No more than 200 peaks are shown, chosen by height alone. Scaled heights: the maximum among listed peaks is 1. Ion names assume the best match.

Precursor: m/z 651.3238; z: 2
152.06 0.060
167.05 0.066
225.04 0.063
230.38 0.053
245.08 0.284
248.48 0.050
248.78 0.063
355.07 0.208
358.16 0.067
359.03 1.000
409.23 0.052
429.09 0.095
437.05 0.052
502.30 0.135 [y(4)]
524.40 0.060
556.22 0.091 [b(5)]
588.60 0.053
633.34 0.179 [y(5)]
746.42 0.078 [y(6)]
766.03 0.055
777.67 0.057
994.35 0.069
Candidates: {"[Gln->pyro-Glu]-QSLDELMNQLK": "very likely"}
Modifications: cyclisation to pyroglutamate on the N-terminus; Molecular formula: C55H92N14O20S; Theoretical neutral mass: 1300.6333 Da; Share of listed intensity explained: 17%; Bonds covered: 3 of 10; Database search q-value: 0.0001; Protein match: Dynein heavy chain, cytoplasmic (dhc-1, Q19020); Protein's organism: Caenorhabditis elegans; Order not fixed by the main ion series: Q1-E5, N8-K11

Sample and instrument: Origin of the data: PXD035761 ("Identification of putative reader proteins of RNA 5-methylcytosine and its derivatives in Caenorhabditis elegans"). Sample: Caenorhabditis elegans. Experimental condition: material: whole worm lysate, RNA bait pulldown; time: gravid adult; medium: NGM plates with E. coli HB101. Proteins were proteolysed with trypsin. Spectrometer: Q Exactive. The software merged each recognised isotope cluster into one peak at charge 1.